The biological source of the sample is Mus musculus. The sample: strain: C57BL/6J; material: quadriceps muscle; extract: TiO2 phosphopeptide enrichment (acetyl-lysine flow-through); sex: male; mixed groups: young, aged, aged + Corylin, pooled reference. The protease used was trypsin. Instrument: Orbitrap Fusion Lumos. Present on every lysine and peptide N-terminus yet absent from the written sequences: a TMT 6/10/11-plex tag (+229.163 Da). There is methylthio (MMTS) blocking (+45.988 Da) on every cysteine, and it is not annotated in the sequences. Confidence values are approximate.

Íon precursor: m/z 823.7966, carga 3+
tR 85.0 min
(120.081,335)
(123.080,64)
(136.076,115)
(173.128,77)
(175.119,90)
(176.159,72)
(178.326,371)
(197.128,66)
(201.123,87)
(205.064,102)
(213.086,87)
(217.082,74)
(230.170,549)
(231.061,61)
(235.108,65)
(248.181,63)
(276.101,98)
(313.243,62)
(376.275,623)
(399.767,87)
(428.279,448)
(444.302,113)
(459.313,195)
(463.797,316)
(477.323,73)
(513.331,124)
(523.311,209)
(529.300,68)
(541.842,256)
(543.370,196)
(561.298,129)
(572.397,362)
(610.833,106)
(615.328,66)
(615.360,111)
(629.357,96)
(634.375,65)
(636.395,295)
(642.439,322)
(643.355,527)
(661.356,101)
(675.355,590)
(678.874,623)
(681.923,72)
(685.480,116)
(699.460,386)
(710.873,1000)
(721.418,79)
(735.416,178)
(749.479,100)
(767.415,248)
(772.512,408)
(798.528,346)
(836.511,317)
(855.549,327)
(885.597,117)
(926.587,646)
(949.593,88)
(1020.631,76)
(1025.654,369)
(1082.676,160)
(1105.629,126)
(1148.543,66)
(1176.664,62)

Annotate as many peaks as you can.
376.275 y1, 523.311 y2, 636.395 y3, 749.479 y4, 836.511 y5, 949.593 y6, 1020.631 y7, 444.302 b2, 543.370 b3, 642.439 b4, 699.460 b5, 798.528 b6, 855.549 b7, 926.587 b8, 1025.654 b9, 1082.676 b10, 459.313 y2-CH4SO, 572.397 y3-CH4SO, 685.480 y4-CH4SO, 772.512 y5-CH4SO, 885.597 y6-CH4SO, 1105.629 y8-CH4SO, 1176.664 y9-CH4SO, 276.101 int GM[Oxidation]A, 230.170 intact tag

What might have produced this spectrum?
- ITVVGVGAVGM[Oxidation]ACAISILM[Oxidation]K, very strong